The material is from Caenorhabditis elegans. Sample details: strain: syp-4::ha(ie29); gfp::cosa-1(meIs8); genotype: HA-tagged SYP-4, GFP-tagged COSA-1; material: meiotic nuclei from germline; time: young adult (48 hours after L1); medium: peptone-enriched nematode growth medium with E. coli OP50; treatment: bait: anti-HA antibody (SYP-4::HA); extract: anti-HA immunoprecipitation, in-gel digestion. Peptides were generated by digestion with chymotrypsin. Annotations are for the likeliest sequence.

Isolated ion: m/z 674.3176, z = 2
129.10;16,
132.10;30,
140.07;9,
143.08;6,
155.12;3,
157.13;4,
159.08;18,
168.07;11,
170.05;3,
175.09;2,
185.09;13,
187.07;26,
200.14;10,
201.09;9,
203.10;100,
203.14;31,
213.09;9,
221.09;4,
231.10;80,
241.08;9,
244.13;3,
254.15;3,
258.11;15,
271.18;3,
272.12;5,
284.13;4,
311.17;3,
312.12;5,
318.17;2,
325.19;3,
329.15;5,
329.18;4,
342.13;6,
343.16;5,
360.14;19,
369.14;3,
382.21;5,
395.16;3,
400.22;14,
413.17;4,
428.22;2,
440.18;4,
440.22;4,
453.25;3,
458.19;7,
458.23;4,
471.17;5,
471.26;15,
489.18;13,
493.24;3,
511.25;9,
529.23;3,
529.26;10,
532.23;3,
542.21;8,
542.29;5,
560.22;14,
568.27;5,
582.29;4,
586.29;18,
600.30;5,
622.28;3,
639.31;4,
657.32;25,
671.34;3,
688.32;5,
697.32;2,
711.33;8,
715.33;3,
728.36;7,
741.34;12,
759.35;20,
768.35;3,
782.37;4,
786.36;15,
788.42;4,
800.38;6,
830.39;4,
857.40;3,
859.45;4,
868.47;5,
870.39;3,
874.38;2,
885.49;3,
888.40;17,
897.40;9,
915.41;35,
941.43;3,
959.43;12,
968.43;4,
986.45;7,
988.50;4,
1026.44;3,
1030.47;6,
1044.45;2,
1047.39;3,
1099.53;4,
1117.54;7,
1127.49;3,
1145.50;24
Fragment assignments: y_1 132.10, y_2 203.14, y_3 318.17, y_8 788.42, y_9 859.45, y_10 988.50, y_11 1117.54, b_2 231.10, b_3 360.14, b_4 489.18, b_5 560.22, b_6 688.32, b_7 759.35, b_8 888.40, b_9 959.43, b_10 1030.47, b_11 1145.50, y_11-H2O 1099.53, b_2-H2O 213.09, b_3-H2O 342.13, b_4-H2O 471.17, b_5-H2O 542.21, b_7-H2O 741.34, b_8-H2O 870.39, b_9-H2O 941.43, b_11-H2O 1127.49, a_2 203.10, a_5 532.23, internal AA 143.08, internal AD-CO 159.08, internal AD 187.07, internal AK 200.14, internal EA 201.09, internal AAD 258.11, internal AKA 271.18, internal AEA 272.12, internal EAK-H2O 311.17, internal AADA 329.15, internal EAK 329.18, internal AEAA 343.16, internal EAKA 400.22, internal EEAK 458.23
Peptide call: TEEEAKAEAADAL, 0.99
Monoisotopic mass: 1346.6202 Da; Share of listed intensity explained: 61%; Backbone bonds with an ion: 11 of 12; Organism: Caenorhabditis elegans; Cleavage: one end was not made by the enzyme